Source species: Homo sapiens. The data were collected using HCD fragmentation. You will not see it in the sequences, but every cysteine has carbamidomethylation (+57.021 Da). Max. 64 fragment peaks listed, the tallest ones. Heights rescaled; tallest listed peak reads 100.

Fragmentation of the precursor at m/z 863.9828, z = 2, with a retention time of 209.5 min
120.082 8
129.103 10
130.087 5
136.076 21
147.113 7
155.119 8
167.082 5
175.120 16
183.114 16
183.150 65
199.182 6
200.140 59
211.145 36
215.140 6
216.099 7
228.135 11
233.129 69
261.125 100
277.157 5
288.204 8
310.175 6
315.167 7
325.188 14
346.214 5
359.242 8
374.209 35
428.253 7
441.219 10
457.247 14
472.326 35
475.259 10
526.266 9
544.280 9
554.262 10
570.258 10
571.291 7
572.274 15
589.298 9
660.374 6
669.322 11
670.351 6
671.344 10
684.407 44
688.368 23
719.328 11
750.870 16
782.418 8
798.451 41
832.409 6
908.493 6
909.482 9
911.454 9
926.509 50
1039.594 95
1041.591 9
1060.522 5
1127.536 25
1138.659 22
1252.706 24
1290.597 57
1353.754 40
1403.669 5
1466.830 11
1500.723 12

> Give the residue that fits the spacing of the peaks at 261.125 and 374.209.
The gap equals 113.084 and corresponds to leucine or isoleucine (L/I), which has a residue mass of 113.084.

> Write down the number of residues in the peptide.
Number of residues: 15.

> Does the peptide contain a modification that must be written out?
No, none.

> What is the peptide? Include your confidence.
PYITNVLQNPDLALR
Reliability: firm, 99%

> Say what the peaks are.
136.076 immonium Y; 175.120 y(1); 215.140 internal IT; 216.099 internal TN; 233.129 a(2); 261.125 b(2); 277.157 internal YI; 288.204 y(2); 315.167 internal TNV; 346.214 a(3); 359.242 y(3); 374.209 b(3); 428.253 internal ITNV; 457.247 b(4)-18; 472.326 y(4); 475.259 b(4); 571.291 b(5)-18; 572.274 b(5)-17; 589.298 b(5); 660.374 a(6); 671.344 b(6)-17; 684.407 y(6); 688.368 b(6); 798.451 y(7); 908.493 y(8)-18; 909.482 y(8)-17; 926.509 y(8); 1039.594 y(9); 1138.659 y(10); 1252.706 y(11); 1353.754 y(12); 1466.830 y(13)